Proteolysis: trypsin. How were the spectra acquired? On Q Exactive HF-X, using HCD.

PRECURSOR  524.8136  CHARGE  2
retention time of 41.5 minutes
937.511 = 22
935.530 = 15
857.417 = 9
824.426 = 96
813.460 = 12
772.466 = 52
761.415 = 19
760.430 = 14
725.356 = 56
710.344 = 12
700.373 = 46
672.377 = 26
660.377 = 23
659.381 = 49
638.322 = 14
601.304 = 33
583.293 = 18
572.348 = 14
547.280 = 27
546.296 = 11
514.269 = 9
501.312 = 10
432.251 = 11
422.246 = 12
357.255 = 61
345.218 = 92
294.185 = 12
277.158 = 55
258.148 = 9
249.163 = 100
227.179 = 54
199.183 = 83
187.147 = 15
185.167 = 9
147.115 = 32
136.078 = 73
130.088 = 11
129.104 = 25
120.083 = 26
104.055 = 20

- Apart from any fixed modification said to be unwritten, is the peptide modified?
  No reportable modification.

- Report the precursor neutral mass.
  1047.613 Da, obtained as 2 × (m/z − 1.00728).

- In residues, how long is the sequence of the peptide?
  Residue count: 10.

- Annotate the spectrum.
  y1-H2O: 129.104
y1-NH3: 130.088
imm. Y: 136.078
y1: 147.115
a2: 249.163
b2: 277.158
y3: 345.218
y5: 501.312
y6: 572.348
y7: 659.381
y8: 772.466
y9: 935.530

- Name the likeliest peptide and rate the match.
  IYLSAGVPTK
How sure: secure, 99%

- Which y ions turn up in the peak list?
  y1, y3, y5, y6, y7, y8 and y9.